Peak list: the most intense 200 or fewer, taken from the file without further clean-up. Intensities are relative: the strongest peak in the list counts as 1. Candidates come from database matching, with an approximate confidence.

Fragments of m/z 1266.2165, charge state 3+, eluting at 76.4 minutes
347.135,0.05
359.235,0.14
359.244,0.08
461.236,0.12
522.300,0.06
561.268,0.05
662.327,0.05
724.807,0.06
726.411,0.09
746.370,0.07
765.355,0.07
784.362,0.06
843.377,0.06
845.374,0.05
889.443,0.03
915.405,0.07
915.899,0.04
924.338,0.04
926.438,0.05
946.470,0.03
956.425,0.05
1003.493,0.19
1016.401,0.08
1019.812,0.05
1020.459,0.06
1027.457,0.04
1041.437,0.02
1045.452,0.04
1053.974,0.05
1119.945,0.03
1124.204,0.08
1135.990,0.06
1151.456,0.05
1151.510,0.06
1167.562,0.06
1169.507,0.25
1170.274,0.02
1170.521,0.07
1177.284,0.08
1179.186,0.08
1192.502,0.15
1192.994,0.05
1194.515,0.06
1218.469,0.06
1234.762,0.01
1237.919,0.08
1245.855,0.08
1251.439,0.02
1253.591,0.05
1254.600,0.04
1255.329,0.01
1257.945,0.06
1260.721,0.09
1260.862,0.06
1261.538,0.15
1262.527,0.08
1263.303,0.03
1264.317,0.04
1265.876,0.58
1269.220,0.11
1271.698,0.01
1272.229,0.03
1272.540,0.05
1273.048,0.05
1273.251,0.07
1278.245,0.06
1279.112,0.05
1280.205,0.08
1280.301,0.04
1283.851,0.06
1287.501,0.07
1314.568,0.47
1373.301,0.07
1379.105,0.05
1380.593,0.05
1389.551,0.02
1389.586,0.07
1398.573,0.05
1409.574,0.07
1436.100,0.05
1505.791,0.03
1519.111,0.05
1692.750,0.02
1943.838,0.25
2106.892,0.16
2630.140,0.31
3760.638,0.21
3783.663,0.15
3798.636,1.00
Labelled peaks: 1314.568 (y24 2+), 1943.838 (y19), 1169.507 (b10), 1003.493 (y9), 2106.892 (y20), 1192.502 (y22 2+), 461.236 (b4), 359.244 (y3), 915.405 (y17 2+), 522.300 (y4), 1151.510 (b10-H2O), 843.377 (y15 2+), 1436.100 (y26 2+), 926.438 (b8), 1053.974 (y20 2+), 662.327 (b6), 1253.591 (y11), 1192.994 (y22 2+ isotope), 1045.452 (y20-NH3 2+), 1254.600 (y11 isotope), 915.899 (y17 2+ isotope), 946.470 (y8), 889.443 (y7), 1041.437 (b9)
Interpretation: VM[Oxidation]TINSTYDQPFNYYGGSGTDDTSYGGYFGYALR [90%]
Modified residues: oxidation on M2; Monoisotopic mass: 3795.6311 Da; Error: -0.9 ppm; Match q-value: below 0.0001; Source protein: TonB-linked outer membrane protein, SusC/RagA family (SAMN05444388_102376, A0A1M5J463); Position in protein: 397-430; Organism: Flavobacterium johnsoniae; Order not shown by the fragments: V1-I4, N5-S6, T7-Y8, P11-F12, N13-Y14, S18-G19, T20-T23, S24-Y25, Y28-G30, A32-R34

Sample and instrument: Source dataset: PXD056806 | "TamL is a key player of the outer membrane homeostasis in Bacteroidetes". The sample is from Flavobacterium johnsoniae. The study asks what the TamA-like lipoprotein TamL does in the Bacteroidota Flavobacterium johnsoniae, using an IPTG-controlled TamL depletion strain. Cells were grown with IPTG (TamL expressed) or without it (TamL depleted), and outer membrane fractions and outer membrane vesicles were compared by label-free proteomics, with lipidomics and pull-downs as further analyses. Experimental condition: medium: CYE medium. Digestion protease: trypsin. The mass spectrometer was timsTOF Pro.